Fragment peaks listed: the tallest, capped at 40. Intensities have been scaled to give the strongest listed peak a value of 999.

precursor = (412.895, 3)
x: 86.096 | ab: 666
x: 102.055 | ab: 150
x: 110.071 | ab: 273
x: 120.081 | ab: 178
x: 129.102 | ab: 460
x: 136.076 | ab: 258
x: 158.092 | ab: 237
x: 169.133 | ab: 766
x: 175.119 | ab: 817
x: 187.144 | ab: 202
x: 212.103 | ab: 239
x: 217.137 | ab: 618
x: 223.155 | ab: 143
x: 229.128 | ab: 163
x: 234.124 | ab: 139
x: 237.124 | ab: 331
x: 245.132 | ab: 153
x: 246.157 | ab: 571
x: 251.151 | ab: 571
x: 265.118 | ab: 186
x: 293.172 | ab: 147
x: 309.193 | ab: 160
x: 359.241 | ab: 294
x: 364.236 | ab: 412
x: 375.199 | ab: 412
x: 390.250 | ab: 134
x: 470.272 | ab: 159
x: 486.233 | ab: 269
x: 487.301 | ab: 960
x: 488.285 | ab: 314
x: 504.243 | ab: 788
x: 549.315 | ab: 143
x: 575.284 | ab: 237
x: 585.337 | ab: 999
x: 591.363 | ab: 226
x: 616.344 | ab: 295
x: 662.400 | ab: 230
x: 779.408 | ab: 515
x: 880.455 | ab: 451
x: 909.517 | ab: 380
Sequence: IHLLNAAEEAR (almost certain, 99%)
PTMs: none
Molecular formula: C53H89N17O17
Theoretical neutral mass: 1235.6622 Da
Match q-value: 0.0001
Measured neutral mass: 1235.663 Da
Fragment assignments:
ion	m/z
immonium L/I	86.10
immonium E	102.06
immonium H	110.07
y1-NH3	158.09
y1	175.12
a2	223.16
y2-NH3	229.13
y2	246.16
b2	251.15
b3	364.24
y3	375.20
y4-H2O	486.23
y4	504.24
y5	575.28
b5	591.36
b6	662.40
Looks chimeric with: LMLTYEPSKR (3+, m/z 413.23): b2 245.13, y4 487.30, y5 616.34, y6 779.41, y7 880.46

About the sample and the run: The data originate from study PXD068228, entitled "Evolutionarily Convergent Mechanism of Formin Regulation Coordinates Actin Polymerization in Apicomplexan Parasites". The sample was obtained from Toxoplasma gondii ME49. The sample: strain: ME49; extract: in-gel tryptic digest. Proteolysis was carried out with trypsin. Mass spectrometer used: Orbitrap Eclipse.